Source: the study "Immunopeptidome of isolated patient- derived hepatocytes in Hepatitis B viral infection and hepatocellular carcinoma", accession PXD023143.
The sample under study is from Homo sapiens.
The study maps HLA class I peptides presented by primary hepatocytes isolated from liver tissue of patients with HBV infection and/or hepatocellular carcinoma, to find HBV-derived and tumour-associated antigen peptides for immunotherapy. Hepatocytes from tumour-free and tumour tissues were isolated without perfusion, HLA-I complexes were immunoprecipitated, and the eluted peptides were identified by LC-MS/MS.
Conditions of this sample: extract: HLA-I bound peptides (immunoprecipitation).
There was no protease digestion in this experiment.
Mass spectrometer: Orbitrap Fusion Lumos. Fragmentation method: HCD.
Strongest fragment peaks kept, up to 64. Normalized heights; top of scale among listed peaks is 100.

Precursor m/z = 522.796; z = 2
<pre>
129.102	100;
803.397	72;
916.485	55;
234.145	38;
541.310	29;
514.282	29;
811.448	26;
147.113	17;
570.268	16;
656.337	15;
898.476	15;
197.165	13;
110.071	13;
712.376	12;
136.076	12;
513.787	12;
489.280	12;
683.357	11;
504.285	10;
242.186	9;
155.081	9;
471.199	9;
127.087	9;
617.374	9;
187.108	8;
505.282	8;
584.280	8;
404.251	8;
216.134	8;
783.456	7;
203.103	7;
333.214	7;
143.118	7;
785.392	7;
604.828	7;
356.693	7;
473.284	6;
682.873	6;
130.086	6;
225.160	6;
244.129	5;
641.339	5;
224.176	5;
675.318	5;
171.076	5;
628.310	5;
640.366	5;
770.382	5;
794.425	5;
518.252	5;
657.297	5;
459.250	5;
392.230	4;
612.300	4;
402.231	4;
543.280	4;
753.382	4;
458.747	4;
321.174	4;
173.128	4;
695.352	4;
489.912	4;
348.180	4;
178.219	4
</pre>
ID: KLFDHAVSK (0.99)
Formula: C48H77N13O13 | Matched intensity: 73% | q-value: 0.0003 | From protein: Long-chain-fatty-acid--CoA ligase 4 (ACSL4, O60488) | Position in protein: 81-89 | Taxon: Homo sapiens | Observed mass: 1043.577 Da | Order not shown by the fragments: none
Annotated peaks:
<pre>
129.102	100 = y1-H2O;
803.397	72 = y7;
916.485	55 = y8;
234.145	38 = y2;
541.310	29 = y5;
514.282	29 = parent-NH3^2;
811.448	26 = b7;
147.113	17 = y1;
570.268	16 = unknown;
656.337	15 = y6;
898.476	15 = b8;
197.165	13 = unknown;
110.071	13 = immonium H;
712.376	12 = b6;
136.076	12 = unknown;
513.787	12 = parent-H2O^2;
489.280	12 = unknown;
683.357	11 = unknown;
504.285	10 = b4;
242.186	9 = b2;
155.081	9 = unknown;
471.199	9 = internal-FDHA;
127.087	9 = unknown;
617.374	9 = unknown;
187.108	8 = internal-VS;
505.282	8 = unknown;
584.280	8 = unknown;
404.251	8 = y4;
216.134	8 = y2-H2O;
783.456	7 = a7;
203.103	7 = unknown;
333.214	7 = y3;
143.118	7 = unknown;
785.392	7 = y7-H2O;
604.828	7 = unknown;
356.693	7 = b6^2;
473.284	6 = unknown;
682.873	6 = unknown;
130.086	6 = y1-NH3;
225.160	6 = b2-NH3;
244.129	5 = b4-NH3^2;
641.339	5 = b5;
224.176	5 = b2-H2O;
675.318	5 = unknown;
171.076	5 = unknown;
628.310	5 = unknown;
640.366	5 = unknown;
770.382	5 = unknown;
794.425	5 = b7-NH3;
518.252	5 = unknown;
657.297	5 = unknown;
459.250	5 = y8^2+i;
392.230	4 = unknown;
612.300	4 = unknown;
402.231	4 = unknown;
543.280	4 = unknown;
753.382	4 = unknown;
458.747	4 = y8^2;
321.174	4 = b5^2;
173.128	4 = unknown;
695.352	4 = b6-NH3;
489.912	4 = unknown;
348.180	4 = b6-NH3^2;
178.219	4 = unknown
</pre>